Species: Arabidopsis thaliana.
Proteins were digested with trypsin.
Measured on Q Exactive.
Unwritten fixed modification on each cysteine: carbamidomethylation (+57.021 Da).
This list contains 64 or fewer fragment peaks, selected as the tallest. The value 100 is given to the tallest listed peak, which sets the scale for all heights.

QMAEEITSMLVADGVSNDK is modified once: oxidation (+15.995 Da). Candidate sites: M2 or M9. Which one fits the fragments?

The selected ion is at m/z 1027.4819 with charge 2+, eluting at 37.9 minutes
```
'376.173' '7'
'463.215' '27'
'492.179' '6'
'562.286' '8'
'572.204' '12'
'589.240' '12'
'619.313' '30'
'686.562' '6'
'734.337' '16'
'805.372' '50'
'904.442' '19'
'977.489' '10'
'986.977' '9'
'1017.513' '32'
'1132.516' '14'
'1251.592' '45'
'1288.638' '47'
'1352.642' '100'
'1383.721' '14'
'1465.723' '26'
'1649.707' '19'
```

M9 carries the modification: QMAEEITSM(+15.99)LVADGVSNDK. y12 at 1251.592, y13 at 1352.642 and y14 at 1465.723: consistent with M9, not with M2.

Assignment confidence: very high, 99%
Fragment ions: y4 (463.215) | y5 (562.286) | b5-NH3 (572.204) | b5 (589.240) | y6 (619.313) | y7 (734.337) | y8 (805.372) | y9 (904.442) | y10 (1017.513) | b10-H2O (1132.516) | y12 (1251.592) | y13-CH4SO (1288.638) | y13 (1352.642) | y14 (1465.723)